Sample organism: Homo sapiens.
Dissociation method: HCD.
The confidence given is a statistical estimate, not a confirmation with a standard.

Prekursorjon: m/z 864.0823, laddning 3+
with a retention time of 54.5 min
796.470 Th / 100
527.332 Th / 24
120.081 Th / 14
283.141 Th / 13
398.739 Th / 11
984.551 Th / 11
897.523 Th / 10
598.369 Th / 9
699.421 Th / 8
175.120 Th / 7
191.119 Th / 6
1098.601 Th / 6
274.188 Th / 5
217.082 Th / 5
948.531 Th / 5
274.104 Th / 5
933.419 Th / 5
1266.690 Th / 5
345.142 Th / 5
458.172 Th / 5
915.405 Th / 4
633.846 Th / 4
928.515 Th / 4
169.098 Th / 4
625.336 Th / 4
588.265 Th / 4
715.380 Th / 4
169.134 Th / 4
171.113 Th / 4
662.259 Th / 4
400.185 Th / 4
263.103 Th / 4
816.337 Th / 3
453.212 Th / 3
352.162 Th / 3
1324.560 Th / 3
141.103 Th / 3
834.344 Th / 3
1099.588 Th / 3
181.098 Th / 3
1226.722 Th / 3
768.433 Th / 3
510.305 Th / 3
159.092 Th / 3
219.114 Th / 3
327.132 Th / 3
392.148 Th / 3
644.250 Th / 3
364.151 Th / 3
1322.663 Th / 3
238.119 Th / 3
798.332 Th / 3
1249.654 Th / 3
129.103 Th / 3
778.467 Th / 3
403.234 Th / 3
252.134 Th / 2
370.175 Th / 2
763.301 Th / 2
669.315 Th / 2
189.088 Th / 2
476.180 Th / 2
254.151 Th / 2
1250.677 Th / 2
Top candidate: SEGAMWTAVFDEPANSTPTAPGVVR
Confidence: 99%
Monoisotopic mass: 2589.2170 Da
Error: +3.1 ppm
Protein: Serine/threonine-protein phosphatase 6 regulatory subunit 2 (PPP6R2, O75170)
Protein positions: 708-732
Stretches of unproven order: S1-E2, F10-E12, P13-A14, P21-V23
Fragment matches: 120.081 -> immonium F, 141.103 -> internal PA-CO, 159.092 -> immonium W, 169.098 -> internal PA, 171.113 -> internal AV, 175.120 -> y1, 189.088 -> a2, 217.082 -> b2, 254.151 -> internal PGV, 263.103 -> internal FD, 274.104 -> b3, 274.188 -> y2, 283.141 -> internal PAN, 327.132 -> b4-H2O, 345.142 -> b4, 370.175 -> internal PANS, 392.148 -> internal FDE, 398.739 -> y8(2+), 400.185 -> internal NSTP, 458.172 -> b5-H2O, 476.180 -> b5, 510.305 -> y5-NH3, 527.332 -> y5, 598.369 -> y6, 625.336 -> y13-NH3(2+), 633.846 -> y13(2+), 644.250 -> b6-H2O, 662.259 -> b6, 699.421 -> y7, 763.301 -> b7, 778.467 -> y8-H2O, 796.470 -> y8, 816.337 -> b8-H2O, 834.344 -> b8, 897.523 -> y9, 915.405 -> b9-H2O, 933.419 -> b9, 984.551 -> y10, 1098.601 -> y11, 1249.654 -> y13-NH3, 1266.690 -> y13, 1324.560 -> b12